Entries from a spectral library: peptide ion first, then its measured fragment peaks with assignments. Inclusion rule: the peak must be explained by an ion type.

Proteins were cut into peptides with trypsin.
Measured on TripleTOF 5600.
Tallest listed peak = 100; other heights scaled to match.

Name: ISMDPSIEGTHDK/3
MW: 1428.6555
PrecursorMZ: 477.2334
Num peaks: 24
70.067 9 Imm-P
86.097 100 Imm-L/I
104.053 6 Imm-M
173.126 16 a2
185.088 6 internal PS
201.122 20 b2
219.080 13 internal SM
247.071 9 internal MD
334.107 15 internal SMD
399.199 9 y3
447.193 10 b4
557.265 27 y5
613.262 7 b6-H2O
631.280 5 b6
658.814 8 y12++
668.306 9 y6-H2O
686.304 20 y6
799.385 13 y7
886.412 13 y8
983.475 38 y9
1098.520 11 y10
1229.551 20 y11
1316.581 54 y12
1429.679 21 p
Posterior probability: 99%

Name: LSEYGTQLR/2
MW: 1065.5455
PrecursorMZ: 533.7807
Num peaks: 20
86.097 67 Imm-L/I
102.055 15 Imm-E
136.073 6 Imm-Y
173.124 20 a2
175.115 12 y1
183.118 6 b2-H2O
199.070 5 internal SE-H2O
201.119 18 b2
217.079 9 internal SE
288.206 7 y2
312.155 35 b3-H2O
330.166 12 b3
416.265 10 y3
517.318 12 y4
574.330 100 y5
737.398 66 y6
848.433 9 y7-H2O
866.435 61 y7
935.458 9 y8-H2O
953.477 49 y8
Posterior probability: 99%

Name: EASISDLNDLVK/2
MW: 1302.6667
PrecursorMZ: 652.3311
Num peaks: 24
60.046 5 Imm-S
86.097 25 Imm-L/I
102.054 3 a1
147.111 6 y1
183.074 8 b2-H2O
201.083 7 b2
246.180 5 y2
270.107 27 b3-H2O
288.117 14 b3
316.148 3 internal ISD
343.162 8 internal DLN
359.266 6 y3
383.193 7 b4-H2O
458.189 4 internal DLND
470.221 4 b5-H2O
474.292 6 y4
588.335 11 y5
701.415 15 y6
816.445 22 y7
885.473 3 y8-H2O
903.473 100 y8
1016.555 12 y9
1085.586 4 y10-H2O
1103.592 13 y10
Posterior probability: 99%

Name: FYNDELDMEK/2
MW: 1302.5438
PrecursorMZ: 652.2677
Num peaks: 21
86.097 8 Imm-L/I
120.080 56 Imm-F
136.074 36 Imm-Y
230.077 7 internal ND
245.077 5 internal DE
258.144 10 y2-H2O
276.155 8 y2
283.146 100 a2
311.147 8 b2
407.193 13 y3
522.211 13 b4-H2O
522.234 10 y4
635.296 8 y5
764.328 9 b6-H2O
764.367 8 y6
879.348 10 b7-H2O
879.386 15 y7
976.373 7 y8-NH3
993.404 56 y8
994.390 6 y8 M+1
1156.518 9 y9
Posterior probability: 99%

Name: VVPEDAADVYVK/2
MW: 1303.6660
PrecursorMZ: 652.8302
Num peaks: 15
70.066 41 Imm-P
72.082 30 Imm-V
147.111 9 y1
171.146 27 a2
199.105 11 internal PE-CO
199.140 11 b2
227.104 19 internal PE
342.134 13 internal PED
409.244 9 y3
413.161 6 internal PEDA
508.314 15 y4
765.416 8 y7
880.451 28 y8
1009.467 9 y9
1106.539 100 y10
Posterior probability: 99%